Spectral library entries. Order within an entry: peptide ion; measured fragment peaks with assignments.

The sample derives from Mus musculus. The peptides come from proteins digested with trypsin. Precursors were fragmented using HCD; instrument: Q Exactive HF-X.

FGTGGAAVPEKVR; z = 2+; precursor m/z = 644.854
110.072|12
120.081|34 immonium F
129.102|42
136.076|5
147.113|8
152.965|3
155.082|6
159.078|7 internal-GT
159.387|4
175.119|17 y1
177.104|4 a2
191.118|5
198.086|5 internal-GTG-H2O
205.098|19 b2
210.697|4
216.099|7 internal-GTG
226.119|7
257.125|6 internal-GGAA
260.140|8
288.135|5 b3-H2O
302.841|8
310.395|4
314.693|5
326.146|9
345.153|7 b4-H2O
356.196|4
392.193|5 a5
402.181|5 b5-H2O
402.284|9 y3
410.143|5
420.194|4 b5
463.234|5
473.217|11 b6-H2O
488.280|4
489.278|5
492.290|10 y10 2+
542.808|9 y11 2+
544.253|14 b7-H2O
545.278|6
571.318|7 y12 2+
584.260|6
611.359|5 y5-NH3
626.839|4
627.393|5
628.377|100 y5
633.343|5
635.847|14 prec-H2O 2+
727.451|28 y6
798.483|43 y7
869.522|13 y8
870.545|6
888.856|5
926.537|20 y9
983.563|30 y10
984.579|10
1162.136|4
1251.754|4
ID confidence: 99%